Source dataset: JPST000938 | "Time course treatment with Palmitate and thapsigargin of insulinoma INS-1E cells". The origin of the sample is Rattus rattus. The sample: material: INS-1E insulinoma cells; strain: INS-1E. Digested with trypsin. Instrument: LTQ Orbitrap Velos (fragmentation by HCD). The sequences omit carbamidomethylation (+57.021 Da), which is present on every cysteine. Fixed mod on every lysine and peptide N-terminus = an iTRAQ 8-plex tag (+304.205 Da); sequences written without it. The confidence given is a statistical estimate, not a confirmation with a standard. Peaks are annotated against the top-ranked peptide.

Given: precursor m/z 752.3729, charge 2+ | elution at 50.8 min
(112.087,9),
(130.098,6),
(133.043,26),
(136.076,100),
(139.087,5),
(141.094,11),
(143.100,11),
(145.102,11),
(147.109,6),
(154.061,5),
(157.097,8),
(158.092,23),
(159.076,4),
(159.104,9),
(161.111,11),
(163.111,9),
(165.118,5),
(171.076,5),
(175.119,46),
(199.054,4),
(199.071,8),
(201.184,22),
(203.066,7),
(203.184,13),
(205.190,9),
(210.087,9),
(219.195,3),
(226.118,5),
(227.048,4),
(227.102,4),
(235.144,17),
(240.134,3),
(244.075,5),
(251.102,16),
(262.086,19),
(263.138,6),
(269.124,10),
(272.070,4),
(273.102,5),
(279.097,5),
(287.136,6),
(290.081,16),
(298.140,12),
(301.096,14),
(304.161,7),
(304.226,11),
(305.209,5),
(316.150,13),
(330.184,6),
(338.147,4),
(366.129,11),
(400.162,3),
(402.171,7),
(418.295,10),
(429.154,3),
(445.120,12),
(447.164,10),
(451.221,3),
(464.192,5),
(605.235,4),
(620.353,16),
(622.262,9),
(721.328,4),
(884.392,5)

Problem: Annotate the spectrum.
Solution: y1 (175.119) | y2 (304.161) | y3 (464.192) | y5 (622.262) | y6 (721.328) | y7 (884.392) | b1 (418.295) | b3 (620.353) | y1-NH3 (158.092) | y2-NH3 (287.136) | y3-NH3 (447.164) | y5-NH3 (605.235) | SDY internal (366.129) | immonium R-NH3 (112.087) | immonium C(cam) (133.043) | immonium Y (136.076) | intact tag (305.209)

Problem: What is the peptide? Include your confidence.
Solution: ISDYVGTCER - very strong